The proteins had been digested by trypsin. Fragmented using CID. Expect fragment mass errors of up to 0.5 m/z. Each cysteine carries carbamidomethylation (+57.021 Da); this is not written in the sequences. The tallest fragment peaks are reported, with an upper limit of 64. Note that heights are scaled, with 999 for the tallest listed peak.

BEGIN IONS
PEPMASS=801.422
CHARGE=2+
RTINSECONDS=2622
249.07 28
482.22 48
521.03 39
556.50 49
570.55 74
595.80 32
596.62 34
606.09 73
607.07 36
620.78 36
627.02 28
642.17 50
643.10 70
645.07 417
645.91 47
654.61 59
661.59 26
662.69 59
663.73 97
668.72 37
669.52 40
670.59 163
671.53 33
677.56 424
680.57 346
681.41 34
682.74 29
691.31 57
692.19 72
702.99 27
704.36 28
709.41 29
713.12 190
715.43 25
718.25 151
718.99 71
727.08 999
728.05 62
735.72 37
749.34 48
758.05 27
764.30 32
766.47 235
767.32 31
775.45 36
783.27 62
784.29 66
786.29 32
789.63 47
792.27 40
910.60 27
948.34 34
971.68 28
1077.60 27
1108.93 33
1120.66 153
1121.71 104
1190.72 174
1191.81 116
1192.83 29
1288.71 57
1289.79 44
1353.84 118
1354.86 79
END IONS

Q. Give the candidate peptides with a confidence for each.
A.
* LEAPAPIDRNIYVM: 99%

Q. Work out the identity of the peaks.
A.
249.07,y2+
910.60,y7+
1120.66,y9+
1288.71,y11+
645.07,y11++
680.57,y12++
482.22,b5+
1077.60,b10+
1190.72,b11+
1353.84,b12+
677.56,b12++
727.08,b13++
1121.71,y9+ iso1
1289.79,y11+ iso1
1354.86,b12+ iso1

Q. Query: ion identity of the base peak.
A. That peak, m/z 727.08, is b13++: the first 13 residues (LEAPAPIDRNIYV), charge 2+.

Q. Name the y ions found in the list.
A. y2, y7, y9, y11 and y12.

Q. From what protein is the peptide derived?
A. Glutamine synthetase (glnA, P12425), residues 362 to 375.

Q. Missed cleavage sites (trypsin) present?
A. Missed sites: 1, after R9.